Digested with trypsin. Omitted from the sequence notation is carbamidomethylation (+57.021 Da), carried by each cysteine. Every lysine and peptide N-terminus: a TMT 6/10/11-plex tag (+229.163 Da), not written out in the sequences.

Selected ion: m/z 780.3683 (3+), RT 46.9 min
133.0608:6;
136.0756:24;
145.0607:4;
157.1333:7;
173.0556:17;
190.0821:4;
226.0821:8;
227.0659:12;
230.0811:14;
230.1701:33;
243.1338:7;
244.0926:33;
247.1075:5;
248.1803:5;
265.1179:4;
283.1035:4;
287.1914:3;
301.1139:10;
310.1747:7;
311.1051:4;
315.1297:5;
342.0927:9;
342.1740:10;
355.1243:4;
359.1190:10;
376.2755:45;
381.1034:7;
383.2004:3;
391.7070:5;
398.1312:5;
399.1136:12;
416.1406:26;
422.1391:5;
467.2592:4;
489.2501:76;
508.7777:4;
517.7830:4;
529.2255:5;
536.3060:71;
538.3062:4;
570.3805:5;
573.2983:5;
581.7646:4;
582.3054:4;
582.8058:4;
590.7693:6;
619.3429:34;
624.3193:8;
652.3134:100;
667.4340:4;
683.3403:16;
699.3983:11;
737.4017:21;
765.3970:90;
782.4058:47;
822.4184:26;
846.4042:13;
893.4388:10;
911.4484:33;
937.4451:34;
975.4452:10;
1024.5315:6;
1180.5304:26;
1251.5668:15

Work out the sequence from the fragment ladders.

The 3+ precursor ion, m/z 780.3683, has neutral mass 2338.083 Da.

y series from the C-terminal end, starting value H2O + H+ (19.018):
y1 376.2755: +357.2577 = K(+229.16)
y2 536.3060: +160.0305 = C(+57.02)
y3 683.3403: +147.0343 = M(+15.99)
y4 846.4042: +163.0639 = Y
y5 975.4452: +129.0410 = E
From the last y ion to the whole peptide (MH+): 1363.65 = a stretch that the mass alone does not identify

From the N-terminus, the b series, with one proton (1.007) as its origin:
b1 287.1914: +286.1841 = G with the terminal +229.16
b3 489.2501: +202.0587 = a gap (could be A + M, or D + S, in either order)
b4 652.3134: +163.0633 = Y
b5 765.3970: +113.0836 = L/I
b6 822.4184: +57.0214 = G
b7 937.4451: +115.0267 = D
b9 1180.5304: +243.0853 = a gap (could be D + Q, or E + N, or G + W, in either order)
b10 1251.5668: +71.0364 = A

b 1251.5668 plus y 975.4452 differs from the neutral mass plus two protons by 113.09 = L/I

Putting the steps together: G<gap 202.0587>YLGD<gap 243.0853>ALEYM[+15.9949]CK. This is not a full sequence. I and L are not distinguished.

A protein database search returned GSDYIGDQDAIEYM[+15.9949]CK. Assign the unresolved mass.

SD accounts for the 202.0587 gap (calc. 202.059).
QD accounts for the 243.0853 gap (calc. 243.086).
The whole peptide comes to 2338.086 Da, against 2338.083 measured.

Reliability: very strong, 99%
Peak labels:
136.0756	immonium Y
145.0607	internal GD-CO
173.0556	internal GD
230.1701	intact tag
243.1338	internal IE
244.0926	internal DQ
287.1914	b1
301.1139	internal GDQ
310.1747	y3-CH4SO^2
311.1051	internal YM[+15.9949]
315.1297	internal QDA
342.1740	y3^2
359.1190	internal DQD
376.2755	y1
416.1406	internal GDQD
489.2501	b3
536.3060	y2
619.3429	y3-CH4SO
624.3193	a4
652.3134	b4
683.3403	y3
737.4017	a5
765.3970	b5
782.4058	y4-CH4SO
822.4184	b6
846.4042	y4
911.4484	y5-CH4SO
937.4451	b7
975.4452	y5
1024.5315	y6-CH4SO
1180.5304	b9
1251.5668	b10